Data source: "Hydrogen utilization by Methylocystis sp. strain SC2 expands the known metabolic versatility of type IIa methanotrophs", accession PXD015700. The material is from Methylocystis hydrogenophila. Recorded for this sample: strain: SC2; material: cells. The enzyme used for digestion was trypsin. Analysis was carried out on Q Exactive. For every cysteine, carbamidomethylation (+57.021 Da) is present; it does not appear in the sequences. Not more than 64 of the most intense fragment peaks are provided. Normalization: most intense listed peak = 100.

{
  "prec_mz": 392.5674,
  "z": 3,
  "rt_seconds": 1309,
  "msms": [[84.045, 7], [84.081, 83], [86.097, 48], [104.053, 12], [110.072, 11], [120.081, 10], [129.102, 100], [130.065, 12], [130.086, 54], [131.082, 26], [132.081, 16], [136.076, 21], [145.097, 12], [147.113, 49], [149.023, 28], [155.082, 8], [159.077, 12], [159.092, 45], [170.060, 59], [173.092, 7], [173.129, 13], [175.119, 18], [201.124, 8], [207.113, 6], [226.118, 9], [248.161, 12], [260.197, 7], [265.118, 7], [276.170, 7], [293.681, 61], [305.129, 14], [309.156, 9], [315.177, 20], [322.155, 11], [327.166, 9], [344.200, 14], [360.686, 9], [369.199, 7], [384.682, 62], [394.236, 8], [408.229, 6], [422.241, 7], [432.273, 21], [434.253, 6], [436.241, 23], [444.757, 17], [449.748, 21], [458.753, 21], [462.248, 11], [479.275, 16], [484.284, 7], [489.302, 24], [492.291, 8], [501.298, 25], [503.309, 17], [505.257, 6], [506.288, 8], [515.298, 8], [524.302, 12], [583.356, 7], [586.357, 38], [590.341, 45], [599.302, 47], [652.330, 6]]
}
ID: SARFKPGATLK (almost certain)
Elemental formula: C53H90N16O14
Theoretical neutral mass: 1174.6822 Da
Mass error: -1.6 ppm
Share of listed intensity explained: 54%
Cleavages seen: 8 of 10
Neutral mass: 1174.680 Da
Order not fixed by the main ion series: S1-A2, G7-A8
Matched peaks: 84.08: imm. K-NH3, 86.10: imm. L/I, 120.08: imm. F, 129.10: y1-H2O, 130.09: y1-NH3, 131.08: a2, 147.11: y1, 159.08: b2, 226.12: int. PGA, 260.20: y2, 293.68: y6++, 315.18: b3, 327.17: int. PGAT, 344.20: b6++, 408.23: b8++, 432.27: int. RFK, 434.25: a4, 449.75: b9-H2O++, 458.75: b9++, 462.25: b4, 489.30: y5, 503.31: int. ARFK, 506.29: b10-H2O++, 515.30: b10++, 586.36: y6, 590.34: b5